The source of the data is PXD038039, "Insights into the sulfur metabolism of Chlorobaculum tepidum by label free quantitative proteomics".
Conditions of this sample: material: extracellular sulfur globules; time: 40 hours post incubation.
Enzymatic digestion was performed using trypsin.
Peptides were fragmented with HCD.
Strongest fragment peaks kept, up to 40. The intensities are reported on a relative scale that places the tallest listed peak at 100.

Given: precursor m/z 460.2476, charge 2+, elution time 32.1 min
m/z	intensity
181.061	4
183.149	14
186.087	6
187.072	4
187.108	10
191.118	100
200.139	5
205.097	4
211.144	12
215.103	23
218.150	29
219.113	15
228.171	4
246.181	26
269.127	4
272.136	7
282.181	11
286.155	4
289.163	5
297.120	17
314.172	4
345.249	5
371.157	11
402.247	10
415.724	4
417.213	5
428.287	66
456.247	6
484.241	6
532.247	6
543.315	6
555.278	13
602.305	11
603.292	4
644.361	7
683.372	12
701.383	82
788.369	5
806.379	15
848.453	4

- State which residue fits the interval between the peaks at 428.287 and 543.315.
  gap=115.028; residue=aspartate (D); residue mass=115.027

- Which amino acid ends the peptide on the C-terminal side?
  Lysine, written K.

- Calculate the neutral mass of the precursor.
  The calculation (m/z − 1.00728) × 2 returns 918.481 Da.

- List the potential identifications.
  AFGTDPIAK
Confidence: high

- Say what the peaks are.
  191.118 is a2, 701.383 is y7, 428.287 is y4, 218.150 is y2, 219.113 is b2, 183.149 is internal PI-CO, 211.144 is internal PI, 683.372 is y7-H2O, 371.157 is internal GTDP, 282.181 is internal PIA, 644.361 is y6, 543.315 is y5, 200.139 is y2-H2O, 314.172 is y6-NH3²⁺, 415.724 is y8-H2O²⁺, 848.453 is y8, 205.097 is internal FG

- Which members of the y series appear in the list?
  y2, y4, y5, y6, y7 and y8.

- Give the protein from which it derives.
  ABC transporter, permease protein (CT0327, Q8KFJ9), residues 125 to 133.